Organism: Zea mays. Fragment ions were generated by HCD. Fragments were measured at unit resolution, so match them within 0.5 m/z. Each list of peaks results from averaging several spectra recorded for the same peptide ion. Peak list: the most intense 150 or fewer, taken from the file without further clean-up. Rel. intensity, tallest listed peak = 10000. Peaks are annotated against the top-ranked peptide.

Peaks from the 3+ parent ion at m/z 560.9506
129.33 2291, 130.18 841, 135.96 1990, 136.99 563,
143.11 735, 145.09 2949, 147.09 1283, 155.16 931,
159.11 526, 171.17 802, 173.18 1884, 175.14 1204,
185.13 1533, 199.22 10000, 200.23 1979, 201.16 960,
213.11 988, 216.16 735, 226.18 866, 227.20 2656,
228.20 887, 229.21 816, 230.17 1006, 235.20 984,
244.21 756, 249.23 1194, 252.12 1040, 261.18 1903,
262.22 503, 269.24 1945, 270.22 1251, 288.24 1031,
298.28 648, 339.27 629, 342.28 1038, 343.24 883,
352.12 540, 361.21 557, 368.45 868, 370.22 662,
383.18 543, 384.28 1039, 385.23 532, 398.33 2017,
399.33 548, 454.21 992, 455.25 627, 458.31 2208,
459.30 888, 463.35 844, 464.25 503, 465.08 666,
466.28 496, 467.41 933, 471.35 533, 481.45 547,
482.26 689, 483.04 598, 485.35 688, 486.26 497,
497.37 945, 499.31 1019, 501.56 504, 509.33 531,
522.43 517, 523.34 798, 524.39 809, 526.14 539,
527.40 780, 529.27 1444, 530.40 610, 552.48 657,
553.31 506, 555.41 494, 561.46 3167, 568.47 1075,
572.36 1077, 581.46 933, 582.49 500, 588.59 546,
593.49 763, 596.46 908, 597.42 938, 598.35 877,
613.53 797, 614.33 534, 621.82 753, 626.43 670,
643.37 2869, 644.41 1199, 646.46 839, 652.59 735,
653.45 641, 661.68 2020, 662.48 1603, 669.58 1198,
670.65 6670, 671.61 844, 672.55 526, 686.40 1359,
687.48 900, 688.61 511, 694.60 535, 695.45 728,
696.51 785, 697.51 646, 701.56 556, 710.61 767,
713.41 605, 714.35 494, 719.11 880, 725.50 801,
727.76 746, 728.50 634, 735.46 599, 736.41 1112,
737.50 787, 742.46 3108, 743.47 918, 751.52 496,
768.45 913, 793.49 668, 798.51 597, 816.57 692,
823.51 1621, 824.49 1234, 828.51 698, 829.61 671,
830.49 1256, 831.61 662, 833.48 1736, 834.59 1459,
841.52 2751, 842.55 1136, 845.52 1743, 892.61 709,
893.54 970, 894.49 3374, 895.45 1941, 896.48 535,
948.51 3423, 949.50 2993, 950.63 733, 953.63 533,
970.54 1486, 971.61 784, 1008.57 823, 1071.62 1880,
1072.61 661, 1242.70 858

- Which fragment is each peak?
  y(1) +K 147.09; y(2) +N 261.18; y(3) +H 398.33; y(4) +M 529.27; y(5) +N 643.37; y(6) +V 742.46; y(7) +V 841.52; y(8) +E 970.54; y(9) +T 1071.62; y(11) +GN 1242.70; y(12)^2 +P 670.65; b(2) +II 227.20; b(3) +D 342.28; y(2)-NH3 244.21; a(2) 199.22; y(3)+i 399.33; y(4)+i 530.40; y(5)+i 644.41; y(6)+i 743.47; y(7)+i 842.55; y(8)+i 971.61; y(9)+i 1072.61

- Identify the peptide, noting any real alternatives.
  - IIDPGNTEVVNMHNK - near certain